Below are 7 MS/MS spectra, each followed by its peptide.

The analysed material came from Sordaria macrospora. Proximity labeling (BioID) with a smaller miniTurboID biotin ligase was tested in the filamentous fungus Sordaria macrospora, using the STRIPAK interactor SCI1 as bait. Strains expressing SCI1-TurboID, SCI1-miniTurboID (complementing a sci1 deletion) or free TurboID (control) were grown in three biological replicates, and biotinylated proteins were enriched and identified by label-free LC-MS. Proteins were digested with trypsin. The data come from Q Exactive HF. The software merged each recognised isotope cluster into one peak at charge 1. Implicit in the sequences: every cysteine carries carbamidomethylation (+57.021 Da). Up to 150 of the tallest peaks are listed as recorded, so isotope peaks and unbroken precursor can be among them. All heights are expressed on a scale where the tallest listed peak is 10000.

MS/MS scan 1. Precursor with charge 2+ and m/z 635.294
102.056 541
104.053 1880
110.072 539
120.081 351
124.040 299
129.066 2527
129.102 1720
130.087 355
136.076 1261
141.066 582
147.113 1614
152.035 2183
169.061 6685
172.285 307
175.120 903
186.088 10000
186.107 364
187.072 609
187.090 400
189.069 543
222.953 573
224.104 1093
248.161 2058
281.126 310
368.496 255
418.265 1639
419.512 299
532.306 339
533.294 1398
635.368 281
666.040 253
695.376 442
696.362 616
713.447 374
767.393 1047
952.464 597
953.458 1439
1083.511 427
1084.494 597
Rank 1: GQMGEAYN[+0.9840]GITK
Confidence: very strong, 98%
Other candidates: none
Fragment matches:
| m/z | ion |
|---|---|
| 102.056 | immonium E |
| 104.053 | immonium M |
| 129.102 | y1-H2O |
| 130.087 | y1-NH3 |
| 136.076 | immonium Y |
| 147.113 | y1 |
| 169.061 | b2-NH3 |
| 186.088 | b2 |
| 187.072 | int GE |
| 187.090 | b2 M+1 |
| 189.069 | int MG |
| 248.161 | y2 |
| 418.265 | y4 |
| 533.294 | y5 |
| 696.362 | y6 |
| 767.393 | y7 |
| 953.458 | y9 |
| 1084.494 | y10 |

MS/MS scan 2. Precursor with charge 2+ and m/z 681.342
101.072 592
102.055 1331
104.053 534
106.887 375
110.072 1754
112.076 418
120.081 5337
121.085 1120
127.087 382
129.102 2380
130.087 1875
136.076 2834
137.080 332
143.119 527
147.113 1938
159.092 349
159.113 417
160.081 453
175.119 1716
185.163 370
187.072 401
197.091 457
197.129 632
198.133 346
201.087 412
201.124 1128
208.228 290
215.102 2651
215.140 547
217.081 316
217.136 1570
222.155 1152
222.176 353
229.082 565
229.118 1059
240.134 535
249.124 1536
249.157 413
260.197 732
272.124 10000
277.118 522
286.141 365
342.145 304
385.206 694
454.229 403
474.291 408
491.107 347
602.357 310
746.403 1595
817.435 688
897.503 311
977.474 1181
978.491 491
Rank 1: [+27.9949]-SVGICAGSGADVLK
Confidence: strong, 85%
Other candidates: none
Fragment matches:
| m/z | ion |
|---|---|
| 129.102 | y1-H2O |
| 130.087 | y1-NH3 |
| 147.113 | y1 |
| 187.072 | int AD |
| 197.091 | b2-H2O |
| 215.102 | b2 |
| 260.197 | y2 |
| 272.124 | b3 |
| 286.141 | int ADV |
| 385.206 | b4 |
| 474.291 | y4 |
| 602.357 | y6 |
| 746.403 | y8 |
| 817.435 | y9 |
| 977.474 | y10 |

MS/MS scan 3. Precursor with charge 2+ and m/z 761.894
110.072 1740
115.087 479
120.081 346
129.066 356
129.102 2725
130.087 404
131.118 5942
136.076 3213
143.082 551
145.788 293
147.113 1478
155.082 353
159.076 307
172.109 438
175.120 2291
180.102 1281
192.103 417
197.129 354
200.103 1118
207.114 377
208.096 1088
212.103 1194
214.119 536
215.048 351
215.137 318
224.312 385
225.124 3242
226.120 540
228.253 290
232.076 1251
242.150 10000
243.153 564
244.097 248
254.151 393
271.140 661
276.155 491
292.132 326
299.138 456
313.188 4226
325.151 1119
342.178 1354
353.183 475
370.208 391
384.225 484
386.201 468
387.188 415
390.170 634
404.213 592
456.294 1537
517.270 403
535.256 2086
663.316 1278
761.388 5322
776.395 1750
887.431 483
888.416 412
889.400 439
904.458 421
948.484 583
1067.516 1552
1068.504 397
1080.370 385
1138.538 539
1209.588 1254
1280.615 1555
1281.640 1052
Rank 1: IQAAAYQLQMQEK as its M+1 isotope
Confidence: very strong, 99%
Other candidates: none
Fragment matches:
| m/z | ion |
|---|---|
| 115.087 | int AA-CO |
| 129.102 | y1-H2O |
| 130.087 | y1-NH3 |
| 136.076 | immonium Y |
| 143.082 | int AA |
| 147.113 | y1 |
| 172.109 | int QA-CO |
| 200.103 | int QA |
| 214.119 | int AAA |
| 225.124 | b2-NH3 |
| 242.150 | b2 |
| 243.153 | b2 M+1 |
| 271.140 | int QAA |
| 276.155 | y2 |
| 292.132 | int YQ |
| 313.188 | b3 |
| 342.178 | int QAAA |
| 370.208 | int QLQ |
| 384.225 | b4 |
| 386.201 | y3-H2O |
| 387.188 | y3-NH3 |
| 404.213 | y3 |
| 535.256 | y4 |
| 663.316 | y5 |
| 761.388 | precursor(2+) |
| 776.395 | y6 |
| 887.431 | y7-NH3 |
| 904.458 | y7 |
| 1067.516 | y8 |
| 1209.588 | y10 |
| 1280.615 | y11 |

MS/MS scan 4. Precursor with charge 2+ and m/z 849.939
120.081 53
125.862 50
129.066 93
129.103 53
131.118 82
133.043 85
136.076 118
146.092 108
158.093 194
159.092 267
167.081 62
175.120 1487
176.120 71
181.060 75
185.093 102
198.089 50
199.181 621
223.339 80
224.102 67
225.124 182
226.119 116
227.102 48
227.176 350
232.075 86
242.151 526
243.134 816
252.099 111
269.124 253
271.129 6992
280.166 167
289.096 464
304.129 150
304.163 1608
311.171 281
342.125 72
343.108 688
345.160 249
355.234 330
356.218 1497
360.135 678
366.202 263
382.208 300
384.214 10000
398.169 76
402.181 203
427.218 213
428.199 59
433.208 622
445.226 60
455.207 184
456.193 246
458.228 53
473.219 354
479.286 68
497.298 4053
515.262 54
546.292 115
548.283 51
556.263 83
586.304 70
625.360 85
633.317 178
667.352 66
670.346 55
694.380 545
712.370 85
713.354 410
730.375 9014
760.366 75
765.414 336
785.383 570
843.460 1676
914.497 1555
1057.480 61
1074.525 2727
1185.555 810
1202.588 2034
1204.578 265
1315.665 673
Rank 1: [+27.9949]-EILIQCALPSLEER
Confidence: strong, 90%
Other candidates: none
Fragment matches:
| m/z | ion |
|---|---|
| 133.043 | immonium C(cam) |
| 158.093 | y1-NH3 |
| 167.081 | int PS-H2O |
| 175.120 | y1 |
| 185.093 | int PS |
| 199.181 | int IL-CO |
| 227.176 | int IL |
| 232.075 | int CA |
| 242.151 | int IQ |
| 243.134 | a2 |
| 271.129 | b2 |
| 289.096 | int QC |
| 304.163 | y2 |
| 345.160 | int CAL |
| 355.234 | int LIQ |
| 356.218 | a3 |
| 360.135 | int QCA |
| 366.202 | b3-H2O |
| 384.214 | b3 |
| 402.181 | int IQC |
| 427.218 | int PSLE |
| 433.208 | y3 |
| 473.219 | int IQCA |
| 479.286 | b4-H2O |
| 497.298 | b4 |
| 546.292 | y4 |
| 556.263 | int PSLEE |
| 625.360 | b5 |
| 633.317 | y5 |
| 712.370 | y6-H2O |
| 713.354 | y6-NH3 |
| 730.375 | y6 |
| 785.383 | b6 |
| 843.460 | y7 |
| 914.497 | y8 |
| 1074.525 | y9 |
| 1185.555 | y10-NH3 |
| 1202.588 | y10 |
| 1315.665 | y11 |

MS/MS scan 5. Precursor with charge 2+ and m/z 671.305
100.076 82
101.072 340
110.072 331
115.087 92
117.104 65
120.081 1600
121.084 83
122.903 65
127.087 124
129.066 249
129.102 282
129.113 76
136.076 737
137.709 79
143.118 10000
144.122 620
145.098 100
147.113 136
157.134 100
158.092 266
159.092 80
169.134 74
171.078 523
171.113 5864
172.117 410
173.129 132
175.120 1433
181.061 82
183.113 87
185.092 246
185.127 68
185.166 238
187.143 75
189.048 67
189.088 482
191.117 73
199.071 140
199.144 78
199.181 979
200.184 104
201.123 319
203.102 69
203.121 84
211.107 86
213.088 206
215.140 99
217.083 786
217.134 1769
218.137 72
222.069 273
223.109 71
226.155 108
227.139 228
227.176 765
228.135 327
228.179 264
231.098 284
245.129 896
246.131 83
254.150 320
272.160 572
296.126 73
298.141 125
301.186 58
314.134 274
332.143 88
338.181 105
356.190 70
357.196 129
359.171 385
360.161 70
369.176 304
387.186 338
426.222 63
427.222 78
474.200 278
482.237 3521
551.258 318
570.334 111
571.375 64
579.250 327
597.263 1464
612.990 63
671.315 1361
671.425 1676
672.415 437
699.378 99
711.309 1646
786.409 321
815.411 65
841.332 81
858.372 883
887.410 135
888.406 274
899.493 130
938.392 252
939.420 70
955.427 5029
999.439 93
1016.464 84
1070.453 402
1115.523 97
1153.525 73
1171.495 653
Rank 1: AVTDPFNN[+0.9840]GSYR
Confidence: very strong, 99%
Other candidates: none
Fragment matches:
| m/z | ion |
|---|---|
| 120.081 | immonium F |
| 121.084 | immonium F M+1 |
| 129.113 | immonium R |
| 136.076 | immonium Y |
| 143.118 | a2 |
| 144.122 | a2 M+1 |
| 158.092 | y1-NH3 |
| 171.113 | b2 |
| 172.117 | b2 M+1 |
| 173.129 | int VT-CO |
| 175.120 | y1 |
| 183.113 | int VT-H2O |
| 185.092 | int DP-CO |
| 189.088 | int TD-CO |
| 199.071 | int TD-H2O |
| 201.123 | int VT |
| 213.088 | int DP |
| 217.083 | int TD |
| 217.134 | int PF-CO |
| 218.137 | int PF-CO M+1 |
| 245.129 | int PF |
| 246.131 | int PF M+1 |
| 254.150 | b3-H2O |
| 272.160 | b3 |
| 296.126 | int TDP-H2O |
| 314.134 | int TDP |
| 338.181 | y2 |
| 359.171 | int PFN |
| 369.176 | b4-H2O |
| 387.186 | b4 |
| 474.200 | int DPFN |
| 482.237 | y4 |
| 579.250 | y5-H2O |
| 597.263 | y5 |
| 711.309 | y6 |
| 858.372 | y7 |
| 938.392 | y8-NH3 |
| 955.427 | y8 |
| 1070.453 | y9 |
| 1171.495 | y10 |

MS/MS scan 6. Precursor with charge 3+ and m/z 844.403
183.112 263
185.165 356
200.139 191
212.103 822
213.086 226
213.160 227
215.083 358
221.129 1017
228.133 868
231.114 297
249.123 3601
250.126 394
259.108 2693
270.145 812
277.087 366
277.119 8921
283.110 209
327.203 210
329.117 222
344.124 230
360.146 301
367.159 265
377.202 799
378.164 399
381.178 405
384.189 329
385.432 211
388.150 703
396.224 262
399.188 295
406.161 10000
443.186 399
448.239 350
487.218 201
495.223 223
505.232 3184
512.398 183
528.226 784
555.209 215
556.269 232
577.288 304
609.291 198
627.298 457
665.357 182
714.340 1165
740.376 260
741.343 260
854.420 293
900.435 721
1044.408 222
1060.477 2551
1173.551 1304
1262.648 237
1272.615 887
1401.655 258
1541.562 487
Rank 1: [+27.9949]-TFEVINPATEEVICSVHEATEK
Confidence: strong, 85%
Other candidates: none
Fragment matches:
| m/z | ion |
|---|---|
| 185.165 | int VI-CO |
| 200.139 | int IN-CO |
| 212.103 | int NP |
| 213.160 | int VI |
| 228.133 | int IN |
| 249.123 | a2 |
| 250.126 | a2 M+1 |
| 259.108 | b2-H2O |
| 270.145 | int PAT |
| 277.119 | b2 |
| 327.203 | int VIN |
| 377.202 | y3 |
| 378.164 | a3 |
| 384.189 | int NPAT |
| 388.150 | b3-H2O |
| 396.224 | int INPA |
| 399.188 | int PATE |
| 406.161 | b3 |
| 448.239 | y4 |
| 487.218 | b4-H2O |
| 505.232 | b4 |
| 528.226 | int PATEE |
| 577.288 | y5 |
| 627.298 | int PATEEV |
| 714.340 | y6 |
| 900.435 | b8 |
| 1060.477 | y9 |
| 1173.551 | y10 |
| 1272.615 | y11 |
| 1401.655 | y12 |

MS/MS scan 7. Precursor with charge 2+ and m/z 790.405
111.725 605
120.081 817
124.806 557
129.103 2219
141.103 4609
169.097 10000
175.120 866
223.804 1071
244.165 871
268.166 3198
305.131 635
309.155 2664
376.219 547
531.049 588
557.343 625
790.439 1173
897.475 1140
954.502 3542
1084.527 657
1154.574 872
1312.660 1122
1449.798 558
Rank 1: PAVSAAEGPENPALTR
Confidence: strong, 90%
Other candidates: none
Fragment matches:
| m/z | ion |
|---|---|
| 141.103 | a2 |
| 169.097 | b2 |
| 175.120 | y1 |
| 268.166 | b3 |
| 557.343 | y5 |
| 897.475 | y8 |
| 954.502 | y9 |
| 1154.574 | y11 |
| 1312.660 | y13 |